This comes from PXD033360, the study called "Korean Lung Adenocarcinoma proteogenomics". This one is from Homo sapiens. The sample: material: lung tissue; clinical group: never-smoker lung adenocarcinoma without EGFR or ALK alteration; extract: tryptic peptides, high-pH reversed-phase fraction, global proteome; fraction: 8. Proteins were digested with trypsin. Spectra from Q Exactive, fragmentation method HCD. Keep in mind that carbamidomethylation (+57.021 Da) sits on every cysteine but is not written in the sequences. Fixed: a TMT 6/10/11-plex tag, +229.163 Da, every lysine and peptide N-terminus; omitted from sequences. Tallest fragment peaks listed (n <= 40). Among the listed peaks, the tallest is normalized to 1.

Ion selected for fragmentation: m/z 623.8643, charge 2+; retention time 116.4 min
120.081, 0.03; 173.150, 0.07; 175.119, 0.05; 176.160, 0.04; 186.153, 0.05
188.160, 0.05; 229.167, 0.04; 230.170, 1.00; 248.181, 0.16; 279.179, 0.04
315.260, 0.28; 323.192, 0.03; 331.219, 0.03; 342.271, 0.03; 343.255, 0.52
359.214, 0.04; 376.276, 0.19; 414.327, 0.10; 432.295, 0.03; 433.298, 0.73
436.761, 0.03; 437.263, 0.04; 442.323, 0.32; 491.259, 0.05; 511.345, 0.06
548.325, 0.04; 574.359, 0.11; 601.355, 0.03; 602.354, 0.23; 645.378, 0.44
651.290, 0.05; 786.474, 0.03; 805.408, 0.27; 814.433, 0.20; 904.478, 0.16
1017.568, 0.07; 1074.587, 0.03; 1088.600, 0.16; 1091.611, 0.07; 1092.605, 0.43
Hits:
1. LVCPDGK (99%)
Chemical formula: C49[13C]8H97N11[15N]2O15S
Calculated mass: 1245.7157 Da
Mass error: -1.3 ppm
Bonds covered: 6 of 6
Neutral mass: 1245.714 Da
Specificity: one end was not made by the enzyme
Stretches of unproven order: none
Labelled peaks:
376.28,y1
433.30,y2
548.33,y3
645.38,y4
323.19,y4++
805.41,y5
904.48,y6
343.26,b1
442.32,b2
602.35,b3
814.43,b5
315.26,a1
414.33,a2
574.36,a3
230.17,intact tag